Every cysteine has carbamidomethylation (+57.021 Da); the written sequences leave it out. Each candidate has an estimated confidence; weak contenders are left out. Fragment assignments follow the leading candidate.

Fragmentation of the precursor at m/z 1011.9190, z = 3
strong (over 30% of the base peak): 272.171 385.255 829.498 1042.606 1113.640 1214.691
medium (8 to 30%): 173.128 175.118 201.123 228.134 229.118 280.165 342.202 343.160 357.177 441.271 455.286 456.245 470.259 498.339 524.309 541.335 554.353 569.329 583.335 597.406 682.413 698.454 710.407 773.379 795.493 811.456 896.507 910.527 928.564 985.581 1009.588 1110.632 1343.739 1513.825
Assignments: 175.118 is y1; 272.171 is y2; 385.255 is y3; 498.339 is y4; 597.406 is y5; 698.454 is y6; 829.498 is y7; 928.564 is y8; 985.581 is y9; 1042.606 is y10; 1113.640 is y11; 1214.691 is y12; 1343.739 is y13; 1513.825 is y15; 228.134 is b2; 343.160 is b3; 456.245 is b4; 569.329 is b5; 682.413 is b6; 795.493 is b7; 910.527 is b8; 1009.588 is b9; 1110.632 is b10; 541.335 is a5; 173.128 is int. VT-CO; 201.123 is int. VT; 229.118 is int. DL; 342.202 is int. DLL; 357.177 is int. QDL; 441.271 is int. LLDV; 455.286 is int. DLLL; 470.259 is int. QDLL
Proposed peptides:
1) VQDLLLLDVTPLSLGLETAGGVMTVLIPR, probability 0.99
Modified residues: none | Molecular formula: C137H237N33O41S | Matched intensity: 90% | Cleavages seen: 23 of 28 | Observed mass: 3032.735 Da | Stretches of unproven order: V1-Q2, P11-L14, G15-L16

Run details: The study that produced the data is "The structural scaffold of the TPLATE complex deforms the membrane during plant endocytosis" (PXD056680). The sample was sourced from Arabidopsis thaliana. The study determines the structure and flexibility of the plant TPLATE endocytic complex by integrative structural approaches including crosslinking mass spectrometry. Protein cleavage by trypsin.